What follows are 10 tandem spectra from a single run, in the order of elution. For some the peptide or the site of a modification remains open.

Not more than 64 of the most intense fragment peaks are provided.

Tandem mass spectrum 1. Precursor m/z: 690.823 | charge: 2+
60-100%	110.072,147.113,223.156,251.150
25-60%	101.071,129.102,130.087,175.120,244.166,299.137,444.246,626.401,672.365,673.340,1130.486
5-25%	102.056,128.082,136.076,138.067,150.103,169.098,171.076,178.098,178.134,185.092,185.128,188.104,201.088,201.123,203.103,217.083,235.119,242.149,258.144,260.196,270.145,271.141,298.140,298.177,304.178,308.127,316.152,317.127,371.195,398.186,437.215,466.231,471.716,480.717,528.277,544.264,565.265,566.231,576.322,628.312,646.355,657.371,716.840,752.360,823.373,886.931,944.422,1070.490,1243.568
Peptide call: no reliable match

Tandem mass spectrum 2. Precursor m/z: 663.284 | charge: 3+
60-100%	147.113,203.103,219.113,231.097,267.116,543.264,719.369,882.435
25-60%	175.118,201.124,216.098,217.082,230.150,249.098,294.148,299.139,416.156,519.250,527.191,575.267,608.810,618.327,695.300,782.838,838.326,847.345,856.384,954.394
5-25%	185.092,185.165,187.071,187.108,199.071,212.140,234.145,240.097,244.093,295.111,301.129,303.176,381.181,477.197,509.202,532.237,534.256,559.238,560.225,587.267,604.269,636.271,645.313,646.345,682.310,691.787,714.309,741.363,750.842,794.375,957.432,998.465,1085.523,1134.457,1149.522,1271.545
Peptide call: YMQHYDPQTREEDM[Oxidation]K isolated at M+1
Estimated confidence: likely, 80%
Interpreted peaks:
ion	m/z
y1	147.113
y9-CH4SO++	543.264
a2	267.116
y9++	575.267
y2	294.148
y2-CH4SO	230.150
b6	838.326
b13++	847.345
internal-HYD	416.156
y12++	782.838
y9	1149.522
y12-CH4SO++	750.842
a4	532.237
y11++	714.309
b4	560.225
y11-CH4SO++	682.310
b2	295.111
y9-CH4SO	1085.523

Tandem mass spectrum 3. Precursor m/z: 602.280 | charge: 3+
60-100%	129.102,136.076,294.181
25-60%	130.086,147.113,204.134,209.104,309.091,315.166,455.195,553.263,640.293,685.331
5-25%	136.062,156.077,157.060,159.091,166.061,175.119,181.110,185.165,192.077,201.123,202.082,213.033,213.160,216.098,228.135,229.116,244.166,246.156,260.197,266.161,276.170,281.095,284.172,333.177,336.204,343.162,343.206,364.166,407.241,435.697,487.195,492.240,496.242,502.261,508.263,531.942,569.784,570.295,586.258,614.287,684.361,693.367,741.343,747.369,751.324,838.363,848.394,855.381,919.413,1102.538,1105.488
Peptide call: VVHAYDYTNTSGYEGK isolated at M+1
Estimated confidence: confident, 99%
Interpreted peaks:
ion	m/z
imm. Y	136.076
y1-H2O	129.102
y1	147.113
y2	204.134
b6	685.331
y6	640.293
y3-H2O	315.166
y5	553.263
y1-NH3	130.086
b3	336.204
b4	407.241
internal-HAYD	487.195
y7	741.343
y3	333.177
y8	855.381
y4	496.242
b7	848.394
y8-NH3	838.363

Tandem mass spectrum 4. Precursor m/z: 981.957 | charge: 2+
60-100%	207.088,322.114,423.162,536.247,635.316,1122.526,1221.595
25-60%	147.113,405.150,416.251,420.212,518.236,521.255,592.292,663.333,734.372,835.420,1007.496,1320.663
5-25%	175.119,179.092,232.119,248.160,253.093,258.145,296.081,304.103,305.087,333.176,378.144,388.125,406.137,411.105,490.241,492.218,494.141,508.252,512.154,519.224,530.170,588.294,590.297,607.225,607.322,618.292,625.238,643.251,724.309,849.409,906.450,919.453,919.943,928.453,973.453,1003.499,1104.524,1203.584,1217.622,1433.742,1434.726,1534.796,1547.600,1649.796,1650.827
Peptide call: C[Carbamidomethyl]H[Oxidation]DTLVVDTATAAATSGEK
Estimated confidence: likely, 75%
Interpreted peaks:
ion	m/z
y13	1221.595
y12	1122.526
y14	1320.663
y5	521.255
y6	592.292
y8	734.372
y11	1007.496
y7	663.333
y9	835.420
y4	420.212
y1	147.113
y10	906.450
b3-H2O	411.105
b2-H2O	296.081
y16	1534.796
b5-H2O	625.238
y15	1433.742
y3	333.176
b4-H2O	512.154
y12-H2O	1104.524
b4	530.170
y13-H2O	1203.584
prec-NH3++	973.453
y2-H2O	258.145
b6-H2O	724.309
b5	643.251

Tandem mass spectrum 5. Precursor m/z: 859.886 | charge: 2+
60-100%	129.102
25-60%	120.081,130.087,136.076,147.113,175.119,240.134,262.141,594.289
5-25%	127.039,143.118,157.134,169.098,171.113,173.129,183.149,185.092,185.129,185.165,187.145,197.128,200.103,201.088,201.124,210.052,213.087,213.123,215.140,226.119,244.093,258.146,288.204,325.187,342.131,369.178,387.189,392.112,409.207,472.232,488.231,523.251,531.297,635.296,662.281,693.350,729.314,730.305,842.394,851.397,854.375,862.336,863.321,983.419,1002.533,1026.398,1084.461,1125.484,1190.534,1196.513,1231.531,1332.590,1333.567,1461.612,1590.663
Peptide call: no confident match

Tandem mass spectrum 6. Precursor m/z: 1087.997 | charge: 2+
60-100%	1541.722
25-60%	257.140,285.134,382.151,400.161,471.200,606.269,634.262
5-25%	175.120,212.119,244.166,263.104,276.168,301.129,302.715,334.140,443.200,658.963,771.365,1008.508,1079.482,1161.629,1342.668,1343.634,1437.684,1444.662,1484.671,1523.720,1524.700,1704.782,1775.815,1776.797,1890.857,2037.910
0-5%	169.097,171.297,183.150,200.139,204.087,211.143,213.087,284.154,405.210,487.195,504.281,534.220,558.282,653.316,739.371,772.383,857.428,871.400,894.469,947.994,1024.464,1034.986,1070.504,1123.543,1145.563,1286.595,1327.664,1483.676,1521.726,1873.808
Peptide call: HFDAYPTGYDNYNLVETR
Estimated confidence: confident, 99%
Interpreted peaks:
ion	m/z
y13	1541.722
b2	285.134
a2	257.140
b4	471.200
a5	606.269
b5	634.262
b3	400.161
b3-H2O	382.151
y8	1008.508
y2	276.168
y16	1890.857
y1	175.120
y15	1775.815
y14	1704.782
y11	1343.634
internal-FDA	334.140
y13-NH3	1524.700
y12	1444.662
internal-FD	263.104
y17	2037.910
y13++	771.365
y13-H2O	1523.720
a4	443.200
prec-NH3++	1079.482
y7	894.469
y10	1286.595
y9	1123.543
y4	504.281
internal-PTGYD	534.220
y16-NH3	1873.808
y3	405.210

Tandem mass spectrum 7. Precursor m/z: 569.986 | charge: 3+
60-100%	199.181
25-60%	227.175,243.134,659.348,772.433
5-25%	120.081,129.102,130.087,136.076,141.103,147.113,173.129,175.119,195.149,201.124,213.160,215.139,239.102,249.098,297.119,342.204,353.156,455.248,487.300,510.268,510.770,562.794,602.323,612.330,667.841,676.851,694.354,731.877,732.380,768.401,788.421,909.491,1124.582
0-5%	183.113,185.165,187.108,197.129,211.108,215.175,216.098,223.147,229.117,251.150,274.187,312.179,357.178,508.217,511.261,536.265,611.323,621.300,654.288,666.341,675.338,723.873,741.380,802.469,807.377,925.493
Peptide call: no confident match

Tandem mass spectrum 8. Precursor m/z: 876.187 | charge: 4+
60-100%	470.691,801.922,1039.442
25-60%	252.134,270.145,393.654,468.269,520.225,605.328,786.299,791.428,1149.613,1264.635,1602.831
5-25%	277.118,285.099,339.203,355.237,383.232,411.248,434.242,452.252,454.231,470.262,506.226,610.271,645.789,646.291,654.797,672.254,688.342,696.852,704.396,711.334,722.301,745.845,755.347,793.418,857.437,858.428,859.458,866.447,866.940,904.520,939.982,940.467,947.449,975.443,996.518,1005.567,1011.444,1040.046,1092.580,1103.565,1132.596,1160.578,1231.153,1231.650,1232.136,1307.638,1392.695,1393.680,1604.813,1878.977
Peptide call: M[Oxidation]HSYHNPGVPTALSIFEPLQDGSTISVHGHVR isolated at M+2
Estimated confidence: probable, 95%
Interpreted peaks:
ion	m/z
b9	1039.442
y15++	801.922
b8++	470.691
y7	791.428
y15	1602.831
b6	786.299
y5	605.328
y11	1149.613
b9++	520.225
internal-PTA	270.145
y4	468.269
b6++	393.654
internal-PTA-H2O	252.134
y12	1264.635
b14-H2O++	745.845
internal-PGVPT	452.252
b9-CH4SO	975.443
internal-PLQD	454.231
a9	1011.444
y17++	939.982
y13	1392.695
internal-PLQ	339.203
internal-PTAL	383.232
y23++ 13C	1231.650
b12++	654.797
y19++	1040.046
y16-H2O++	857.437
b6-CH4SO	722.301
y15-NH3++	793.418
y13-NH3++	688.342
y6	704.396
internal-PTALS	470.262
b5	672.254
y8	904.520
b12-NH3++	646.291
internal-FE	277.118
b12-H2O++	645.789
y9	1005.567
b11-H2O++	610.271
y18++	996.518
y16++	866.447
b2	285.099
y23++	1231.153
y10	1092.580
y17	1878.977
y13++	696.852
b13++	711.334
y3	411.248
y11-NH3	1132.596

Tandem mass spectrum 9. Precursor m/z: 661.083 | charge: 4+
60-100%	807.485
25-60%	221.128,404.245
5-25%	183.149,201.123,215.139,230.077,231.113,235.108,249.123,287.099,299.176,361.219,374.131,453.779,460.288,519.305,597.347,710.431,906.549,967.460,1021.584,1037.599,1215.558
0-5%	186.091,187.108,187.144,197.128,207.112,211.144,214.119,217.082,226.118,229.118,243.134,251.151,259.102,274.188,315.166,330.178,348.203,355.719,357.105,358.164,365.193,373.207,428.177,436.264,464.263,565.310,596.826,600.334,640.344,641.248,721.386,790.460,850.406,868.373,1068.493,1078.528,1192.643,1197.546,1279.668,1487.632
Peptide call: FTVN[Deamidated]LHTNTADFSGNDVPLHVSVR
Estimated confidence: possible, 50%
Not ruled out: FTVNLHTN[Deamidated]TADFSGNDVPLHVSVR [possible, 45%]
The peaks do not settle the modification site.
Interpreted peaks for the leading candidate:
ion	m/z
y7	807.485
y7++	404.245
a2	221.128
y5	597.347
y5++	299.176
internal-SGND	374.131
y4	460.288
y3	361.219
b2	249.123
internal-FS	235.108
b2-H2O	231.113
internal-GND	287.099
y6	710.431
y8	906.549
y8++	453.779
internal-PL-CO	183.149
b11	1215.558
internal-ND	230.077
internal-TV	201.123
y9	1021.584
y12++	640.344
y11	1192.643
b16++	868.373
y12	1279.668
b3-H2O	330.178
internal-PLH	348.203
internal-FS-CO	207.112
internal-LH	251.151
y2	274.188
internal-SGN	259.102
y7-NH3	790.460
internal-VP	197.128
internal-N[Deamidated]L	229.118
y11++	596.826
internal-VS	187.108
internal-PL	211.144
b11-H2O	1197.546
y6++	355.719

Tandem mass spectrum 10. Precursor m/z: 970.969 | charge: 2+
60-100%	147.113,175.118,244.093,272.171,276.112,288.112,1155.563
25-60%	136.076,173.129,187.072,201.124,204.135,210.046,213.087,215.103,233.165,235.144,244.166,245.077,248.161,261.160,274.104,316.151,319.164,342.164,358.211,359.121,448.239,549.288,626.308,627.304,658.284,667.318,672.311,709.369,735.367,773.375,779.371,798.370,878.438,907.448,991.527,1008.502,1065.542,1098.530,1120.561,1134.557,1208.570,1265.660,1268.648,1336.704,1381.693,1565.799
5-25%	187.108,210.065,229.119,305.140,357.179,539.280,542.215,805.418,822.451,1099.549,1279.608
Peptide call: DAGMTQASIDQLSAFTQR isolated at M+1
Estimated confidence: confident, 99%
Interpreted peaks:
ion	m/z
b3	244.093
y1	175.118
y11	1265.660
y14	1565.799
y12	1336.704
y9	1065.542
b2	187.072
y6	709.369
y7-NH3	805.418
y7	822.451

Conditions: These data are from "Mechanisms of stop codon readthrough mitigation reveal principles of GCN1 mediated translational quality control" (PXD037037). Species listed for the study: Caenorhabditis elegans and Homo sapiens. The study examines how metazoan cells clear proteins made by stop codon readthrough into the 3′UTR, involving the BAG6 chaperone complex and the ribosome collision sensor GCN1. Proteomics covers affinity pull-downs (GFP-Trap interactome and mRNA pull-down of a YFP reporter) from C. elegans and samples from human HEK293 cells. The peptides result from digestion with trypsin. MS instrument: Q Exactive HF | fragmentation: HCD.